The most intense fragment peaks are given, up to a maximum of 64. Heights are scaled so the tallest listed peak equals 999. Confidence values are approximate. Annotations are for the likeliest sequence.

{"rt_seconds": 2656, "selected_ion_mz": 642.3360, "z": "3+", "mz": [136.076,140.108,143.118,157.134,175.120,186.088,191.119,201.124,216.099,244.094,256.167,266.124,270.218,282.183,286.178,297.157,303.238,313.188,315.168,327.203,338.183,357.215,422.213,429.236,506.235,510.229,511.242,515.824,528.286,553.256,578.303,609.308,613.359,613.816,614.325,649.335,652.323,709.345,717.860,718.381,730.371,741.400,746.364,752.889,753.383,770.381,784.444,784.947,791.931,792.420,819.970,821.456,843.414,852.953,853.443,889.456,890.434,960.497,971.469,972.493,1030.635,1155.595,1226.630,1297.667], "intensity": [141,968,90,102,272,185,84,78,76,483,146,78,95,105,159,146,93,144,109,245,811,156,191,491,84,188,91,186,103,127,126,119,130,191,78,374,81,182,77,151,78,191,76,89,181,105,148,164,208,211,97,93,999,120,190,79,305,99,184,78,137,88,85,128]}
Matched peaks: 175.120 is y1; 338.183 is y2; 510.229 is y4; 609.308 is y5; 746.364 is y6; 843.414 is y7; 422.213 is y7^2; 971.469 is y8; 1155.595 is y9; 578.303 is y9^2; 1226.630 is y10; 613.816 is y10^2; 1297.667 is y11; 649.335 is y11^2; 741.400 is y12^2; 791.931 is y13^2; 244.094 is b3; 753.383 is b8-NH3; 216.099 is a3; 201.124 is int(VT); 256.167 is int(K(prop)A); 286.178 is int(TK(prop)); 313.188 is int(K(prop)Q); 327.203 is int(K(prop)AA); 357.215 is int(TK(prop)A); 506.235 is int(PHVGD); 136.076 is imm(Y)
Putative peptide: GDAVTK(prop)AAK(prop)QPHVGDYR
Confidence in the match: fairly confident
Could also be: none close
Mods: propionylation on K6 and propionylation on K9; Molecular formula: C84H133N25O27; Mass error: +3.1 ppm; Share of listed intensity explained: 52%; Protein match: Proteasome activator complex subunit 1 (PSME1, Q06323); Taxon: Homo sapiens; Order not shown by the fragments: G1-A3, G14-D15

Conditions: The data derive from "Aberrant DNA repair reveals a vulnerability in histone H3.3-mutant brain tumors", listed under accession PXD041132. Sample origin: Homo sapiens. Recorded for this sample: strain: U2OS; material: cells (histone gel bands from total extract). Protease for the digest: trypsin. Run on Q Exactive HF, fragmented with HCD.